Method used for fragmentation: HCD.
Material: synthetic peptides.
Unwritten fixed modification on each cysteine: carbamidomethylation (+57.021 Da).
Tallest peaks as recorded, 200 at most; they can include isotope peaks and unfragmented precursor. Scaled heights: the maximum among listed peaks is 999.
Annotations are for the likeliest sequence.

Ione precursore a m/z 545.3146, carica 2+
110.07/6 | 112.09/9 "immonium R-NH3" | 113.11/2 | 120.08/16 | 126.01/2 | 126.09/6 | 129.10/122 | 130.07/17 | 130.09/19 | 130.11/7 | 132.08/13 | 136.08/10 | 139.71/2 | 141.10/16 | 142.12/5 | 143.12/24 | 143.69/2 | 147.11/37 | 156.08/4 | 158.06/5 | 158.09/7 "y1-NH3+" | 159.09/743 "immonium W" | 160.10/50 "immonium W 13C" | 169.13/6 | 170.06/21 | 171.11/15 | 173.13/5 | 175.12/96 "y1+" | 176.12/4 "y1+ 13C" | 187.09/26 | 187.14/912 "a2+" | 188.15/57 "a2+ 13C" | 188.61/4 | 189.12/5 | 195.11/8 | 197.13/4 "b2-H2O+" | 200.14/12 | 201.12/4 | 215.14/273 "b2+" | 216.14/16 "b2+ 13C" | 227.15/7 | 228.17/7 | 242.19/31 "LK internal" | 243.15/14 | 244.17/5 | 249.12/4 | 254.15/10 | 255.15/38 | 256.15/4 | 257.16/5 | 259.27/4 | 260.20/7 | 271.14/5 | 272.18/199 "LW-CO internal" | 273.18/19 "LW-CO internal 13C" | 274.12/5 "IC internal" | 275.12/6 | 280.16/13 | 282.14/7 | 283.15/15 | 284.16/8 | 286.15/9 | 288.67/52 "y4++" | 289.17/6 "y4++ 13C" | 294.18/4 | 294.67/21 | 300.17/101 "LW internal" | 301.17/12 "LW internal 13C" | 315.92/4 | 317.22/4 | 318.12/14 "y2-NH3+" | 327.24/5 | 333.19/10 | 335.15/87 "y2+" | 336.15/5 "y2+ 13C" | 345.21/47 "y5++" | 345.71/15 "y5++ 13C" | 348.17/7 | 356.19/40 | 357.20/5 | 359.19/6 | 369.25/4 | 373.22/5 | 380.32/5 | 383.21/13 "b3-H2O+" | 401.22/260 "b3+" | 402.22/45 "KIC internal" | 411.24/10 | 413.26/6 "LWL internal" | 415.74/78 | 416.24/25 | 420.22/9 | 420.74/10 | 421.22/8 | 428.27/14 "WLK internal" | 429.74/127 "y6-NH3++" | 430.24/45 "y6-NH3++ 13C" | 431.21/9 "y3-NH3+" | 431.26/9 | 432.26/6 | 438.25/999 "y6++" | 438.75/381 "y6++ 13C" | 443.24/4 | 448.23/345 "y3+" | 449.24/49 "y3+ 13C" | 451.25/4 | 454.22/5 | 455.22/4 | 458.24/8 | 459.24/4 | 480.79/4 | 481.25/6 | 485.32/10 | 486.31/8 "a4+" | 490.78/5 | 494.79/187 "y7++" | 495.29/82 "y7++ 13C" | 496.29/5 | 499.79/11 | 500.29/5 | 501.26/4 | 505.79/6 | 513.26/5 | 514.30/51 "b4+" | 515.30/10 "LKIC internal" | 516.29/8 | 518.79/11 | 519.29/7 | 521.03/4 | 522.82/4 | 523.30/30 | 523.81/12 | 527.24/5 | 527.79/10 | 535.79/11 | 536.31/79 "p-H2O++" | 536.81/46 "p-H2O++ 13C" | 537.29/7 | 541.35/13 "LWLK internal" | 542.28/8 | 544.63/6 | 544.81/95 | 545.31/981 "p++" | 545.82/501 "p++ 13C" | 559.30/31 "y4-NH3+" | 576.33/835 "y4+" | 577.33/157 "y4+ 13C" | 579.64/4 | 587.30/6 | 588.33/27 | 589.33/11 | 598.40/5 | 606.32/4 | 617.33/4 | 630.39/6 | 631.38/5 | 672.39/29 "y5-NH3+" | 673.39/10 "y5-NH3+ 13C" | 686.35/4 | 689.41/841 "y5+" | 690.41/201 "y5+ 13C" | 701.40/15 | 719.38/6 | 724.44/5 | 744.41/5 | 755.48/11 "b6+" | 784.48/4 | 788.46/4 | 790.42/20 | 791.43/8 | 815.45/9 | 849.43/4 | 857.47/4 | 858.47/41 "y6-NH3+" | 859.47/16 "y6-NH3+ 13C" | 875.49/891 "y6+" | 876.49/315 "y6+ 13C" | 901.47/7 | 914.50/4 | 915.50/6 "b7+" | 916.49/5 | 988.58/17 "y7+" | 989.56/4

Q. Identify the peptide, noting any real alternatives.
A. TLWLKICR
Probability: 99%
Next best: none in contention

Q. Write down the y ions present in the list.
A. y1, y2, y3, y4, y5, y6 and y7.

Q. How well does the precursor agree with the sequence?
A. The calculated m/z comes out at 545.3155, for an error of -1.7 ppm.